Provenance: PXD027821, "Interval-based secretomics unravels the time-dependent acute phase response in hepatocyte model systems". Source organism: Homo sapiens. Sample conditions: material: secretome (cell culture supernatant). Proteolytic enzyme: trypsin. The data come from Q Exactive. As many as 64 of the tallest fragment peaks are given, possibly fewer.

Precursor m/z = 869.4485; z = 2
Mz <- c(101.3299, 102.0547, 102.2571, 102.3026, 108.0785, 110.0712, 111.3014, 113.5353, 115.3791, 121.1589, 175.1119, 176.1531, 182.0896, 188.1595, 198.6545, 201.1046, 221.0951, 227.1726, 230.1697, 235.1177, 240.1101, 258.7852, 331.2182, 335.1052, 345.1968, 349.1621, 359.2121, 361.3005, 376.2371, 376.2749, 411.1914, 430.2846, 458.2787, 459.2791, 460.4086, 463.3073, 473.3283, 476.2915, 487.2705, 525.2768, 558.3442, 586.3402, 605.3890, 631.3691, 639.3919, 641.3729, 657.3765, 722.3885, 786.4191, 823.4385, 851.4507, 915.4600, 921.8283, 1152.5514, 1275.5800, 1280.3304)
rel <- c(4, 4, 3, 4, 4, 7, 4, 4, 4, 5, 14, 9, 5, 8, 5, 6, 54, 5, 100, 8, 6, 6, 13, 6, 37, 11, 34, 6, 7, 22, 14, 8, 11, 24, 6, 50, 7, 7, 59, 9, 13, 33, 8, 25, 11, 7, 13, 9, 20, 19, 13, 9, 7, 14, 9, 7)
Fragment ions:
  376.27 y1
  463.31 y2
  722.39 y5
  823.44 y6
  1152.55 y9
  359.21 b1
  487.27 b2
  586.34 b3
  657.38 b4
  786.42 b5
  915.46 b6
  1275.58 b10
  331.22 a1
  459.28 a2
  558.34 a3
  102.05 imm E
  230.17 whole tag
Possible peptides:
1. (tmt)-EQVAEETSGDSK(tmt) - 99%
Chemical formula: C66[13C]8H122N16[15N]2O29 | Mass error: -0.6 ppm | Cleavages seen: 9 of 11 | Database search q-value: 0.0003 | Order taken from the database: S8-D10